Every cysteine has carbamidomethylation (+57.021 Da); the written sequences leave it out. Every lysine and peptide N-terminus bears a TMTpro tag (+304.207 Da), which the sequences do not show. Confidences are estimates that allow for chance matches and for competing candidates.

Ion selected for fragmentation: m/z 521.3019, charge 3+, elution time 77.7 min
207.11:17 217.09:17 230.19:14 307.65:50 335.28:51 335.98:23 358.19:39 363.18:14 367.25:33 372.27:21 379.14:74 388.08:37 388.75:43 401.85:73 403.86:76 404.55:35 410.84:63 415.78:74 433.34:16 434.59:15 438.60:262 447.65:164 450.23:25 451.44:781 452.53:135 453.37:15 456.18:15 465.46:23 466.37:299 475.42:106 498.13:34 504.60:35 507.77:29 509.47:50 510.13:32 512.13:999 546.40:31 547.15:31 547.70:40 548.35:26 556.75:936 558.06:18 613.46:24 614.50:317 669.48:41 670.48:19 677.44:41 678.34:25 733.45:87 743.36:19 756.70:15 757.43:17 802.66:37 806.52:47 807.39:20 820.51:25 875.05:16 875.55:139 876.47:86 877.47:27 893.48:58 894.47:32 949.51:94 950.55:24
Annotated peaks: y1+ = 451.44, y3+ = 669.48, y3++ = 335.28, b2+ = 475.42, b3+ = 546.40, b4+ = 677.44, b5+ = 806.52, b5++ = 403.86, b6+ = 893.48, b6++ = 447.65, b8++ = 556.75, b6-H2O+ = 875.55, b6-H2O++ = 438.60, b7-H2O++ = 512.13, y1+ isotope = 452.53, y3+ isotope = 670.48, b5+ isotope = 807.39, b6-H2O+ isotope = 876.47, b6+ isotope = 894.47
What it could be:
1) AVAMESFAK (near certain)
Molecular formula: C58[13C]14H118N12[15N]4O19S | Monoisotopic mass: 1560.8831 Da | Intensity explained: 66% | Cleavages seen: 6 of 8 | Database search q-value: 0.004 | Taxon: Mus musculus | Precursor neutral mass: 1560.884 Da

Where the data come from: Biological source: Mus musculus. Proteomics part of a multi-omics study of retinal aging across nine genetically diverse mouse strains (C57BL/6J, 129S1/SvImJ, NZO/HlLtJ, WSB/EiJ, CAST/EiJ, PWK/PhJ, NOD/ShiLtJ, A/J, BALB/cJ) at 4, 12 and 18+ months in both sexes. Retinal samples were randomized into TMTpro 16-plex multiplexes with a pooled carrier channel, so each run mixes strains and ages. Experimental condition: material: retina; mixed conditions: nine mouse strains at 4, 12 and 18 months, both sexes, plus pooled carrier channel. Protein digestion was performed with trypsin. Setup: Orbitrap Eclipse, CID. The fragment scans are low resolution (about ±0.5 m/z).